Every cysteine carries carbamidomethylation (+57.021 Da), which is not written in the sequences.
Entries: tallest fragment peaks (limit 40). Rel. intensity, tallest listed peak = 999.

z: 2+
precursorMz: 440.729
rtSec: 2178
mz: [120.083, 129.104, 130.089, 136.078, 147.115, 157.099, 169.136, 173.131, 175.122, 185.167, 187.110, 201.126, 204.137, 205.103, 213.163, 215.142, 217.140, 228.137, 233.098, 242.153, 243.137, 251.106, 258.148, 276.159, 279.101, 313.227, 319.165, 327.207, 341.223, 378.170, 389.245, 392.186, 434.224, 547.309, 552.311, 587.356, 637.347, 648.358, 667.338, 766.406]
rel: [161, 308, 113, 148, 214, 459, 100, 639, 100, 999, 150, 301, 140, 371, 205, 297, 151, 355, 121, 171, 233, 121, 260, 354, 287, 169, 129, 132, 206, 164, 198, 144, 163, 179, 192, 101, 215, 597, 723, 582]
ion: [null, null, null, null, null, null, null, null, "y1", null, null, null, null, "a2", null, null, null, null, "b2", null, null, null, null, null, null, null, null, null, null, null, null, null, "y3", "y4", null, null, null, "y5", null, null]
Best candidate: TMTLMQR
Match confidence: 0.90
Close rivals: nothing close
Formula: C35H65N11O11S2
Calculated mass: 879.4306 Da
Bond coverage: 4 of 6
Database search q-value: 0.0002
Another precursor seems to contribute: IVDYIEK (2+, m/z 440.25): y1 at 147.115, b2 at 213.163, y2 at 276.159, y3 at 389.245, y4 at 552.311, y5 at 667.338, y6 at 766.406

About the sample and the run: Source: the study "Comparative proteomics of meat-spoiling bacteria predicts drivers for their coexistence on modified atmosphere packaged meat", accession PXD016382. Recorded for this sample: material: bacterial cells; medium: meat simulation medium; time: exponential growth phase. Cleaved with trypsin. The fragmentation method was HCD, and the measurements were made on Q Exactive HF-X.